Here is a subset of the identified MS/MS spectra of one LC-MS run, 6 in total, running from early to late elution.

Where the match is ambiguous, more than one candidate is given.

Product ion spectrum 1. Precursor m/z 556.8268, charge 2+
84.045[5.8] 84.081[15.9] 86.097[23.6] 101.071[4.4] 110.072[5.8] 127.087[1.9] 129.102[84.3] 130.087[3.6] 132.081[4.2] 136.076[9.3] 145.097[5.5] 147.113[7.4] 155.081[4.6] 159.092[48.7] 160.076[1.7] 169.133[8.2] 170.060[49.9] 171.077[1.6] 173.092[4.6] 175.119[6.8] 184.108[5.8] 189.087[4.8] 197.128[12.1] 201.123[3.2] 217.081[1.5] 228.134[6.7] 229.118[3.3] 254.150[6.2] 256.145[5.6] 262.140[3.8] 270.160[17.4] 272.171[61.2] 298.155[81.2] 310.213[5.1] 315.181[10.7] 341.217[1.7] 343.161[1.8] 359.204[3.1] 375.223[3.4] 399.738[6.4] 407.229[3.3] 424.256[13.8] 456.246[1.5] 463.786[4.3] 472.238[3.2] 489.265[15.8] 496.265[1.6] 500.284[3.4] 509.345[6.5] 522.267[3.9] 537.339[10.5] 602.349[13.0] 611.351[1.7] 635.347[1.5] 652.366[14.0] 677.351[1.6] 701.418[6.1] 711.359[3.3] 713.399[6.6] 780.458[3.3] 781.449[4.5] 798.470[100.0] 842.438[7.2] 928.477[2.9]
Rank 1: WKPVLNLDK [firm]
Elemental formula: C53H85N13O13 | Theoretical neutral mass: 1111.6390 Da | Error: +0.1 ppm | Intensity explained: 67% | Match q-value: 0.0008 | Organism: Saccharomyces cerevisiae | Precursor neutral mass: 1111.639 Da | Peptide ends: one end was not made by the enzyme
Marked peaks: 84.081 is immonium K-NH3, 86.097 is immonium L/I, 129.102 is y1-H2O, 130.087 is y1-NH3, 147.113 is y1, 159.092 is immonium W, 169.133 is internal-PV-CO, 197.128 is internal-PV, 201.123 is internal-LD-CO, 228.134 is internal-LN, 229.118 is internal-LD, 262.140 is y2, 298.155 is b2-NH3, 310.213 is internal-PVL, 315.181 is b2, 341.217 is internal-LNL, 343.161 is internal-NLD, 375.223 is y3, 399.738 is y7^2, 424.256 is internal-PVLN, 456.246 is internal-LNLD, 463.786 is y8^2, 472.238 is y4-NH3, 489.265 is y4, 537.339 is internal-PVLNL, 602.349 is y5, 652.366 is internal-PVLNLD, 701.418 is y6, 780.458 is y7-H2O, 781.449 is y7-NH3, 798.470 is y7

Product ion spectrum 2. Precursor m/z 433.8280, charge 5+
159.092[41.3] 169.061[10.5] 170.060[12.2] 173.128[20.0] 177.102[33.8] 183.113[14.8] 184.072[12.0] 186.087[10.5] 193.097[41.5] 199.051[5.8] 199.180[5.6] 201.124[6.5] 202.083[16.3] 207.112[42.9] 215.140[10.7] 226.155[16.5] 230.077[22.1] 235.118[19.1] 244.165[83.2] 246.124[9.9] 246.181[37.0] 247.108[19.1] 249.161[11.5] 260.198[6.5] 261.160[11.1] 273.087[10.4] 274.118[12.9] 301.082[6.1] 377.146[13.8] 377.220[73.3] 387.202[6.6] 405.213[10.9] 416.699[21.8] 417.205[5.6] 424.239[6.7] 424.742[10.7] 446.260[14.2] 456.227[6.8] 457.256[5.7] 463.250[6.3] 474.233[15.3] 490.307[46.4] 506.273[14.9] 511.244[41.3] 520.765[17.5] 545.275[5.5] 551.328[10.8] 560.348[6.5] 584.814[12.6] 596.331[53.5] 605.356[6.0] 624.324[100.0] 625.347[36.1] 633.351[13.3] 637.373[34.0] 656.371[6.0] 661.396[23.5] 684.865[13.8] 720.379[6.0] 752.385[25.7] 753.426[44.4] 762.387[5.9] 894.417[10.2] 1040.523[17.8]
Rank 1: QYLSASFSLKN[Deamidated]GDKPHMLK [good]
Elemental formula: C97H153N25O29S | Theoretical neutral mass: 2164.0987 Da | Error: +2.3 ppm | Intensity explained: 19% | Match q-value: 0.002 | Organism: Saccharomyces cerevisiae | Precursor neutral mass: 2164.104 Da
Marked peaks: 260.198 is y2, 274.118 is b2-H2O, 377.220 is y6^2, 387.202 is b3-H2O, 405.213 is b3, 463.250 is y8^2, 474.233 is b4-H2O, 520.765 is y9^2, 545.275 is b5-H2O, 584.814 is y10^2, 625.347 is y5, 684.865 is y12^2, 762.387 is b14-NH3^2, 1040.523 is y9

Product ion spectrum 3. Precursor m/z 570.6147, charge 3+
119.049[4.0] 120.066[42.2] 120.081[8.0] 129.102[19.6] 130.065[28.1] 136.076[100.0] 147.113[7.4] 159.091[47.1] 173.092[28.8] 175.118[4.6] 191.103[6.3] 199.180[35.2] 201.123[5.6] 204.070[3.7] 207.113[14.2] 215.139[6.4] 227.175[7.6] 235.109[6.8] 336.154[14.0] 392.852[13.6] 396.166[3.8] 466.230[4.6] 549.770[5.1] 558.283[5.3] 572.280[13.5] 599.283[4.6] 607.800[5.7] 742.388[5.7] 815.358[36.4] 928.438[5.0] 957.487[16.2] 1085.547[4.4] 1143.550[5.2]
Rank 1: YGITHGLTNWAAAYAT [good]
Elemental formula: C79H112N20O23 | Theoretical neutral mass: 1708.8209 Da | Error: +0.8 ppm | Intensity explained: 61% | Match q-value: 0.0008 | Organism: Saccharomyces cerevisiae | Precursor neutral mass: 1708.822 Da | Peptide ends: one end was not made by the enzyme
Marked peaks: 120.066 is y1, 136.076 is immonium Y, 159.091 is immonium W, 173.092 is y2-H2O, 191.103 is y2, 207.113 is internal-AY-CO, 215.139 is internal-IT, 235.109 is internal-AY, 336.154 is y3-H2O, 572.280 is b5, 599.283 is b11-NH3^2, 607.800 is b11^2, 742.388 is b7, 957.487 is b9, 1143.550 is b10

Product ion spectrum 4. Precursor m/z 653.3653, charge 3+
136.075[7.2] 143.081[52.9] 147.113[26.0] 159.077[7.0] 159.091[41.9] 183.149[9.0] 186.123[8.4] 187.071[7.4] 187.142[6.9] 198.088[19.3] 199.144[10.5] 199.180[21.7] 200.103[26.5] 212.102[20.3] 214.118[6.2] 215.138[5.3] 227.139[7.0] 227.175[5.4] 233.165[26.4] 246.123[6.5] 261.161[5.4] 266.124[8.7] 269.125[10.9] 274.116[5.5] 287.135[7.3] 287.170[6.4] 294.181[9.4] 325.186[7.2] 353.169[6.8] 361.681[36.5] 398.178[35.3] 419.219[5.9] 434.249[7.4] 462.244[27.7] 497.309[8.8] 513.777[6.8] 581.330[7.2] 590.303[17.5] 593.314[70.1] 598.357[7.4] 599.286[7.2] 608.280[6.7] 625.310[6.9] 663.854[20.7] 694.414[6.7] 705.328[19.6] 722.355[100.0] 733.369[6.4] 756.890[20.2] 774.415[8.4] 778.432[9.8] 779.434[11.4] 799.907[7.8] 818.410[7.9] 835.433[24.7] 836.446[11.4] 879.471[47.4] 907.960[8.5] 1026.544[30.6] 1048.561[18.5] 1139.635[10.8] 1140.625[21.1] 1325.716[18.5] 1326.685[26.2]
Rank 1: LLGNVTIAQGGVLPNIHQN [good]
Elemental formula: C86H144N26O26 | Theoretical neutral mass: 1957.0745 Da | Error: -0.2 ppm | Intensity explained: 35% | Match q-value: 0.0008 | Precursor neutral mass: 1957.074 Da | Peptide ends: one end was not made by the enzyme
Marked peaks: 199.180 is a2, 214.118 is internal-GGV, 227.175 is b2, 325.186 is internal-LPN, 353.169 is y6-NH3^2, 361.681 is y6^2, 398.178 is y3, 462.244 is internal-PNIH, 497.309 is b5, 581.330 is b6-NH3, 590.303 is internal-PNIHQ, 598.357 is b6, 608.280 is y5-NH3, 625.310 is y5, 694.414 is b7-NH3, 705.328 is y6-NH3, 722.355 is y6, 818.410 is y7-NH3, 835.433 is y7, 1048.561 is y10

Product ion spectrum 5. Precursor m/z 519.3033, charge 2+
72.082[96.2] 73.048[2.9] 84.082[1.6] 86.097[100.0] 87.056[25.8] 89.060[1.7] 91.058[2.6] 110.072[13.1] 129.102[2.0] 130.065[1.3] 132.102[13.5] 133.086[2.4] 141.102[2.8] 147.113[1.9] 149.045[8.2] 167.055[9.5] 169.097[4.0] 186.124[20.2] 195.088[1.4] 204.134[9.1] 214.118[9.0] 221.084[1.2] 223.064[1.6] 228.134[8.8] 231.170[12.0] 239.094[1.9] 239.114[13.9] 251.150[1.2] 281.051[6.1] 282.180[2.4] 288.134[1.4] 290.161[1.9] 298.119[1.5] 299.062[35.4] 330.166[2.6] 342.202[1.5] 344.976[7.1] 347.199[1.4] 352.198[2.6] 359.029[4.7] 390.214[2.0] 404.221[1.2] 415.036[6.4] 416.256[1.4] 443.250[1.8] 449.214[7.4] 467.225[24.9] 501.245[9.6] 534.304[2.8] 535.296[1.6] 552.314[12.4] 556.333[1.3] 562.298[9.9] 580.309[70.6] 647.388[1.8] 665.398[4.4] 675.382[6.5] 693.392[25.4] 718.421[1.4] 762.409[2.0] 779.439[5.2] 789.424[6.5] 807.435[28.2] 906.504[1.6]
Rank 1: HTLDIINVL [firm]
Elemental formula: C47H80N12O14 | Theoretical neutral mass: 1036.5917 Da | Error: +0.3 ppm | Intensity explained: 78% | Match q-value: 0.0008 | Organism: Saccharomyces cerevisiae | Precursor neutral mass: 1036.592 Da | Peptide ends: one end was not made by the enzyme
Marked peaks: 72.082 is immonium V, 86.097 is immonium L/I, 87.056 is immonium N, 110.072 is immonium H, 132.102 is y1, 186.124 is internal-NV-CO, 214.118 is internal-NV, 228.134 is internal-IN, 231.170 is y2, 239.114 is b2, 330.166 is internal-TLD, 342.202 is internal-LDI, 347.199 is b6^2, 352.198 is b3, 404.221 is b7^2, 443.250 is internal-TLDI, 449.214 is b4-H2O, 467.225 is b4, 552.314 is a5, 562.298 is b5-H2O, 580.309 is b5, 665.398 is a6, 675.382 is b6-H2O, 693.392 is b6, 779.439 is a7, 789.424 is b7-H2O, 807.435 is b7, 906.504 is b8

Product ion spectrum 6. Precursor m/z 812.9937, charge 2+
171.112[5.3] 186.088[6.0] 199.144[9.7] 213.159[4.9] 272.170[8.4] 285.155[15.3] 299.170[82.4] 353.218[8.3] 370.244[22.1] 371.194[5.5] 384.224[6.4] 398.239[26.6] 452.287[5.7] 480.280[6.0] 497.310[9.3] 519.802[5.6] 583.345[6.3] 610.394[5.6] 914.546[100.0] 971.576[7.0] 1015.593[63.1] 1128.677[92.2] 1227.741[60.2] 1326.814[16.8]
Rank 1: LGQVVLTPLTFALPR [firm]
Elemental formula: C77H129N19O19 | Theoretical neutral mass: 1623.9712 Da | Error: +1.0 ppm | Intensity explained: 93% | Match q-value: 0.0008 | Precursor neutral mass: 1623.973 Da | Peptide ends: one end was not made by the enzyme
Marked peaks: 171.112 is b2, 186.088 is internal-GQ, 199.144 is internal-VV, 213.159 is internal-VL, 272.170 is y2, 285.155 is internal-GQV, 299.170 is b3, 370.244 is a4, 384.224 is internal-GQVV, 398.239 is b4, 480.280 is b5-NH3, 497.310 is b5, 610.394 is b6, 914.546 is y8, 1015.593 is y9, 1128.677 is y10, 1227.741 is y11, 1326.814 is y12

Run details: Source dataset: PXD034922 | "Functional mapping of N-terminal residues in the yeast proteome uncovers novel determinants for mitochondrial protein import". In terms of species, the sample is from Saccharomyces cerevisiae. Protease used: trypsin. Acquisition details: instrument Q Exactive, fragmentation HCD.